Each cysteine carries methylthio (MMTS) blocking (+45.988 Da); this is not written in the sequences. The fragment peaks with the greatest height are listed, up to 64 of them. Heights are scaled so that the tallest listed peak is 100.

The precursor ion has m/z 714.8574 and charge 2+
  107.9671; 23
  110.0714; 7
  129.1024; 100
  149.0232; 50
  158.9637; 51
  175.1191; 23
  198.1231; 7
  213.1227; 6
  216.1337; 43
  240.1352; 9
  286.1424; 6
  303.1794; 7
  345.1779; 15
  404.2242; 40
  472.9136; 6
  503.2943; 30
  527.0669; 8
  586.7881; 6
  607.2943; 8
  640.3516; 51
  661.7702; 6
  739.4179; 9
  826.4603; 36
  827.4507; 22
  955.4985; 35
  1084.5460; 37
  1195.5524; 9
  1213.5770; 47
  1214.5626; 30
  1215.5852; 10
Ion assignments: Imm-H at 110.0714, y1 at 175.1191, b2-H2O at 198.1231, b2 at 216.1337, y2 at 303.1794, b3 at 345.1779, y3 at 404.2242, y4 at 503.2943, y10 2+ at 607.2943, y5 at 640.3516, y6 at 739.4179, y7 at 826.4603, y8 at 955.4985, y9 at 1084.5460, y10-H2O at 1195.5524, y10 at 1213.5770
Best candidate: SKEEESVHVTQR, probability 99%
Modified residues: none
Calculated mass: 1427.7005 Da
Mass error: -0.2 ppm
Share of listed intensity explained: 55%
Bonds covered: 10 of 11
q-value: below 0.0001
Species: Homo sapiens
Measured neutral mass: 1427.700 Da

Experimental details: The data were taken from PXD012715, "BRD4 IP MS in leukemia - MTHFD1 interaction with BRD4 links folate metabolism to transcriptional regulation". Sample species: Homo sapiens. Sample conditions: material: nuclear extract of leukemia cells; extract: BRD4 immunopurification, on-bead digest. Digestion: trypsin. Instrument: Q Exactive; fragmentation: HCD.